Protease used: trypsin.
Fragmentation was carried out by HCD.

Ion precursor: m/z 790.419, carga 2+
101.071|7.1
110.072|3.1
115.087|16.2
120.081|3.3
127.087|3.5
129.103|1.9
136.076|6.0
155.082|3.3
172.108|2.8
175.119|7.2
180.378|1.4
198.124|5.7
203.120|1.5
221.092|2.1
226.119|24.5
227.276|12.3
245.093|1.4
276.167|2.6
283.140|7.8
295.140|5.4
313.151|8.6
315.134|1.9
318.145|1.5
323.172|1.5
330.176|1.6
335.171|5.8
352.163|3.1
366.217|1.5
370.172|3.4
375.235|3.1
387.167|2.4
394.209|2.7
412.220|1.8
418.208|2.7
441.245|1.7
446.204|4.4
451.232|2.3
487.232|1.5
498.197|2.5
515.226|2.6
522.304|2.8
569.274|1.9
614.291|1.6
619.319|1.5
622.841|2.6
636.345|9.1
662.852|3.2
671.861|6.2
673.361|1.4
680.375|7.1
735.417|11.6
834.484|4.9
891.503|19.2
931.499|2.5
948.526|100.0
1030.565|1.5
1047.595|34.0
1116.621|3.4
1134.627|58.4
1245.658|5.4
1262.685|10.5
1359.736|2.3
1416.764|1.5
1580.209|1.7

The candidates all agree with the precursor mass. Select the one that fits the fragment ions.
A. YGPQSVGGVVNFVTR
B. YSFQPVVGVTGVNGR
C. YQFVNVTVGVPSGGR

Option: A; peptide: YGPQSVGGVVNFVTR. Compare the matched b and y ions: 18 for A, 2 for B and 2 for C.

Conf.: 99%
Assignments:
101.071: Imm-Q
120.081: Imm-F
127.087: internal-GP-CO
136.076: Imm-Y
155.082: internal-GP
175.119: y1+
198.124: internal-PQ-CO
221.092: b2+
226.119: internal-PQ
276.167: y2+
283.140: internal-GPQ
295.140: internal-PQS-H2O
313.151: internal-PQS
318.145: b3+
370.172: internal-GPQS
375.235: y3+
412.220: internal-PQSV
418.208: a4+
446.204: b4+
515.226: b5-H2O+
522.304: y4+
614.291: b6-H2O+
619.319: y5-NH3+
622.841: y12-H2O++
636.345: y5+
671.861: y13-NH3++
680.375: y13++
735.417: y6+
834.484: y7+
891.503: y8+
931.499: y9-NH3+
948.526: y9+
1030.565: y10-NH3+
1047.595: y10+
1116.621: y11-H2O+
1134.627: y11+
1245.658: y12-NH3+
1262.685: y12+
1359.736: y13+
1416.764: y14+